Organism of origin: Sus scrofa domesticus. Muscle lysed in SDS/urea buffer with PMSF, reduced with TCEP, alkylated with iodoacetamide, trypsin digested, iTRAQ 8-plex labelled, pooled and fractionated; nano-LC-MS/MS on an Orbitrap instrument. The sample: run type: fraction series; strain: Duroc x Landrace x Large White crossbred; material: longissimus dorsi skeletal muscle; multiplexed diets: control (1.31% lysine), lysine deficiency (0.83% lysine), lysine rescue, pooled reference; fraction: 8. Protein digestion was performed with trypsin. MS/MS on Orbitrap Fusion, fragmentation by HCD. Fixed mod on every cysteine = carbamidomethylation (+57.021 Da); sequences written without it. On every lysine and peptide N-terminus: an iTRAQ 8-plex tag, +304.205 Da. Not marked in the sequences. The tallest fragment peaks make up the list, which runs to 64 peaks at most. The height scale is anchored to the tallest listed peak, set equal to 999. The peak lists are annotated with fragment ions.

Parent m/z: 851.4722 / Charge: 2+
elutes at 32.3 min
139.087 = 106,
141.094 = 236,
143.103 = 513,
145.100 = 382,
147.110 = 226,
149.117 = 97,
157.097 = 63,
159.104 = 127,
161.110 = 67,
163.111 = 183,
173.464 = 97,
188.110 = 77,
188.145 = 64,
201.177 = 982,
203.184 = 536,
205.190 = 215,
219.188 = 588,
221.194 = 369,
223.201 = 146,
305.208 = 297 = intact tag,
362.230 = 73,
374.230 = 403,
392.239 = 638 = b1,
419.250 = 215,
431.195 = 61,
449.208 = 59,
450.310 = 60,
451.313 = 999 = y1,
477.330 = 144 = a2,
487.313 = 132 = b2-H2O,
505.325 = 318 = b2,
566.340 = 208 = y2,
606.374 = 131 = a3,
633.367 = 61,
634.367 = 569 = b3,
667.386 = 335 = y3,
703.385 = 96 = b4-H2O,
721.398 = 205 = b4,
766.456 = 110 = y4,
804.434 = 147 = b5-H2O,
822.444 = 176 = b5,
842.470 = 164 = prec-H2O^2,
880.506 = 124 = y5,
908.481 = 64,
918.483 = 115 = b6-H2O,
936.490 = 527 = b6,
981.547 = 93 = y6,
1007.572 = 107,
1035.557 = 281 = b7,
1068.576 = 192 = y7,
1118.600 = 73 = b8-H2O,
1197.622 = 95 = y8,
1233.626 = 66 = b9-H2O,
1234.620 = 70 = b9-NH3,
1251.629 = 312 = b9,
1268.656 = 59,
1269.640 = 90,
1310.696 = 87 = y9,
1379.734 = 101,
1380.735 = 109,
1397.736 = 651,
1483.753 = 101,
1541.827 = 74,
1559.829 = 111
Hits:
- SLESTNVTDK (very strong, 99%)
Chemical formula: C58[13C]14H124N18[15N]2O26; Backbone bonds with an ion: 9 of 9; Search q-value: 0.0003; Stretches of unproven order: none